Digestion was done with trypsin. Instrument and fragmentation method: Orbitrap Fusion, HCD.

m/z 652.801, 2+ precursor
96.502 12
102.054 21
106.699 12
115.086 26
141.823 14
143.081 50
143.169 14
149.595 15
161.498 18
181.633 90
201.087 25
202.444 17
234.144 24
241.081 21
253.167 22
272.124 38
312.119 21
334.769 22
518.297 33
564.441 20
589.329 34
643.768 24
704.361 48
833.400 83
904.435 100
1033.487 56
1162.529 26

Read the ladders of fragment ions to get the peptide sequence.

Precursor (2+) at m/z 652.801: neutral mass 1303.587 Da.

y ladder, read from the C-terminal end, beginning with water plus a proton (19.018):
y2 234.144: +215.126 = a gap consistent with K + S
y? 518.297: +284.153 = a gap consistent with Q + R
y? 589.329: +71.032 = A
y? 704.361: +115.032 = D
y? 833.400: +129.039 = E
y? 904.435: +71.035 = A
y? 1033.487: +129.052 = E
y? 1162.529: +129.042 = E
From the last y ion up to MH+: 142.07 = perhaps A + A

b series from the N-terminal end, starting value H+ (1.007):
b2 143.081: +142.074 = perhaps A + A
b3 272.124: +129.043 = E

What the steps support is {142.074}EEAEDA{284.153}{215.126}; they leave the rest open.

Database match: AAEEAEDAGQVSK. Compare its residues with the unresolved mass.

AA weighs 142.074, for the gap of 142.074.
GQV weighs 284.148, for the gap of 284.153.
SK weighs 215.127, for the gap of 215.126.
Peptide mass: 1303.589 Da (calculated).

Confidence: 99%
Identified fragments: 904.435 (y9), 833.400 (y8), 1033.487 (y10), 143.081 (b2), 704.361 (y7), 272.124 (b3), 589.329 (y6), 518.297 (y5), 115.086 (a2), 1162.529 (y11), 201.087 (internal AE), 234.144 (y2), 102.054 (imm. E)